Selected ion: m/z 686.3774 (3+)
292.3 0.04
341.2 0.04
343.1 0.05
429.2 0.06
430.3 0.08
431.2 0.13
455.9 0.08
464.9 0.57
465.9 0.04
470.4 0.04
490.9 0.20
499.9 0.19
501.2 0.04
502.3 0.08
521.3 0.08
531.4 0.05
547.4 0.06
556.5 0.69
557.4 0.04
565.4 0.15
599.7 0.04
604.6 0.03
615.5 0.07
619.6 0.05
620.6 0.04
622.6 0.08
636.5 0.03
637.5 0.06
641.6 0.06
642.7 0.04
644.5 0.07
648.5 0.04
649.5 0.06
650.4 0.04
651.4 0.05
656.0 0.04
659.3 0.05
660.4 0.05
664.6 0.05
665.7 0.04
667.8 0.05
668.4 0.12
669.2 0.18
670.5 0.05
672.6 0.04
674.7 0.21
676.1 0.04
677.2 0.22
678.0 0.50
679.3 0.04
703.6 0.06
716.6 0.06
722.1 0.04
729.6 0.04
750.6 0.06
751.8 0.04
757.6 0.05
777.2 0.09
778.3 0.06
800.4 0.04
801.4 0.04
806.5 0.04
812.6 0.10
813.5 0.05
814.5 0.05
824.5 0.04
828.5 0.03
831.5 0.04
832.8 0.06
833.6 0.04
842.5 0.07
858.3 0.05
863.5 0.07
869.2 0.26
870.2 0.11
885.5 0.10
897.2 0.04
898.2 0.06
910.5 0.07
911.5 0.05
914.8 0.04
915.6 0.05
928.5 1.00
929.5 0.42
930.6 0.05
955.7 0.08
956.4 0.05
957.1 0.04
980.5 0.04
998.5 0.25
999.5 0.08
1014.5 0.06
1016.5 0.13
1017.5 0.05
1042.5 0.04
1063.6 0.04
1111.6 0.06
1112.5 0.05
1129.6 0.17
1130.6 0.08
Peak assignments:
  502.3 y4
  615.5 y5
  831.5 y7
  928.5 y8
  464.9 y8++
  521.3 y9++
  915.6 b9
  1016.5 b10
  1129.6 b11
  565.4 b11++
  998.5 b10-H2O
  499.9 b10-H2O++
  556.5 b11-H2O++
  929.5 y8 iso1
  999.5 b10-H2O iso1
  1017.5 b10 iso1
  1130.6 b11 iso1
What it could be:
- LGLSENSLTTLPDTLQNLK, 0.99
PTMs: none; Precursor mass error: +2.5 ppm; Intensity explained: 42%; Observed mass: 2056.110 Da; Residues whose order the peaks leave open: L1-T9, D13-T14, Q16-K19

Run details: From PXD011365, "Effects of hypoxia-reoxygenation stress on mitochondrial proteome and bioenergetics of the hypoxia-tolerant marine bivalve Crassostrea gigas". This sample is of Magallana gigas origin. Experimental condition: material: gill mitochondria; extract: phosphoprotein-enriched mitochondrial proteins. The protein sample was treated with trypsin for digestion. Which fragmentation method? CID. The fragment scans are low resolution (about ±0.5 m/z).